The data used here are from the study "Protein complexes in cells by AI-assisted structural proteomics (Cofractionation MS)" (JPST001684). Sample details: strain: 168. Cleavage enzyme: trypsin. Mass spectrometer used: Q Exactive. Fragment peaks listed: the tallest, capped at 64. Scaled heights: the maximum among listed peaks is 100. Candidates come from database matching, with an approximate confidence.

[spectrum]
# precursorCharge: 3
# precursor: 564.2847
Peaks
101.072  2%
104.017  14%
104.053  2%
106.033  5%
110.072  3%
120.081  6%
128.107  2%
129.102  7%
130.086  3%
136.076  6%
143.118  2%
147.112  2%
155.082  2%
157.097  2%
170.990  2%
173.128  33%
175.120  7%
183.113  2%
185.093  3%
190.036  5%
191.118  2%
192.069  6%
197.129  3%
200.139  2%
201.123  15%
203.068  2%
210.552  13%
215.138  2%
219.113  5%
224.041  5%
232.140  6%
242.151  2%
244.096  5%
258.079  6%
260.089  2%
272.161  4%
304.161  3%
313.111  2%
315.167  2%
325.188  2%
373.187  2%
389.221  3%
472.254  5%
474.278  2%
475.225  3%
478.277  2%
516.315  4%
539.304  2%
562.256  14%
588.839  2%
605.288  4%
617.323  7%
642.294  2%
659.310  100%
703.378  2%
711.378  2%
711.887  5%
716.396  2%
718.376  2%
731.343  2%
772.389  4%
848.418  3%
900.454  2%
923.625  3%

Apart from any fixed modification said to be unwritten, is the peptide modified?
None to report.

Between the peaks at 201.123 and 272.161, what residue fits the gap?
The residue matching the gap of 71.038 is alanine (A), residue mass 71.037.

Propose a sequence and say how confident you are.
TVAFAVSDGALPSNEGR 0.99

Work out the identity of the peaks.
| m/z | ion |
|---|---|
| 175.120 | y1 |
| 232.140 | y2 |
| 475.225 | y4 |
| 562.256 | y5 |
| 659.310 | y6 |
| 772.389 | y7 |
| 900.454 | y9 |
| 201.123 | b2 |
| 272.161 | b3 |
| 848.418 | b9 |
| 183.113 | b2-H2O |
| 472.254 | b5-H2O |
| 173.128 | a2 |
| 157.097 | PS-CO internal |
| 185.093 | PS internal |
| 191.118 | AF-CO internal |
| 203.068 | SD internal |
| 219.113 | AF internal |
| 242.151 | GAL internal |
| 260.089 | SDG internal |
| 389.221 | VAFA internal |
| 120.081 | imm. F |

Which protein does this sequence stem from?
Alanine--tRNA ligase (alaS, O34526), residues 284 to 300.